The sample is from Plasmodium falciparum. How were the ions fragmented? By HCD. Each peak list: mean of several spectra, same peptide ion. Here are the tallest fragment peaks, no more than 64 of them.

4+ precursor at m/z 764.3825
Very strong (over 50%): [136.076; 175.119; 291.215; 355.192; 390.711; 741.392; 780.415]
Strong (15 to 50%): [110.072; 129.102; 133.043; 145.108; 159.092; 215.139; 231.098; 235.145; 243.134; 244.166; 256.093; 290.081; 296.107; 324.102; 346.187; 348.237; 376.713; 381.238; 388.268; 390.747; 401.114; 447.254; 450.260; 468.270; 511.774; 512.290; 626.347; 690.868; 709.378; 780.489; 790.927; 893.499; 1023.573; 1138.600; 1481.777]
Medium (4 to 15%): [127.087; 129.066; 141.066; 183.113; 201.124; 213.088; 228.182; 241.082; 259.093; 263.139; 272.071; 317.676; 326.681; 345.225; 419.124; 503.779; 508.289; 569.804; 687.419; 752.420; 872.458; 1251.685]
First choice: (itraq4)-VHSPSGALEEC(cam)YVTEIDQDK(itraq4)YAVR (confidence 99%)
Mods: an iTRAQ 4-plex tag on the N-terminus, carbamidomethylation on C11 and an iTRAQ 4-plex tag on K20 | Theoretical neutral mass: 3053.5008 Da | Intensity explained: 84% | Backbone bonds with an ion: 18 of 23 | Stretches of unproven order: V1-H2, P4-S5, E10-C11, Q18-D19, A22-V23
Peaks accounted for:
ion	m/z
y1+ +R	175.119
y3+ +AV	345.225
y4+ +Y	508.289
y5+ +K(itraq4)	780.489
y5++	390.747
y7+ +QD	1023.573
y7++	512.290
y8+ +D	1138.600
y8++	569.804
y9+ +I	1251.685
y9++	626.347
y10++ +E	690.868
y11+ +T	1481.777
y11++	741.392
y12++ +V	790.927
y13++ +Y	872.458
b2+ +(itraq4)-VH	381.238
b3+ +S	468.270
b5++ +PS	326.681
b6+ +G	709.378
b6++	355.192
b7+ +A	780.415
b7++	390.711
b8+ +L	893.499
b8++	447.254
b9++ +E	511.774
y7-NH3++	503.779
b3-H2O+	450.260
b5-H2O++	317.676
b6-H2O++	346.187
a7+	752.420
internal GA	129.066
internal VT-H2O	183.113
internal VT	201.124
internal TE-H2O	213.088
internal LE-CO	215.139
internal TE	231.098
internal YV-CO	235.145
internal EE-H2O	241.082
internal LE	243.134
internal EE	259.093
internal YV	263.139
internal EC(cam)-H2O	272.071
internal EC(cam)	290.081
internal C(cam)Y-CO	296.107
internal C(cam)Y	324.102
internal EEC(cam)-H2O	401.114
internal EEC(cam)	419.124
immonium H	110.072
immonium C(cam)	133.043
immonium Y	136.076
intact tag	145.108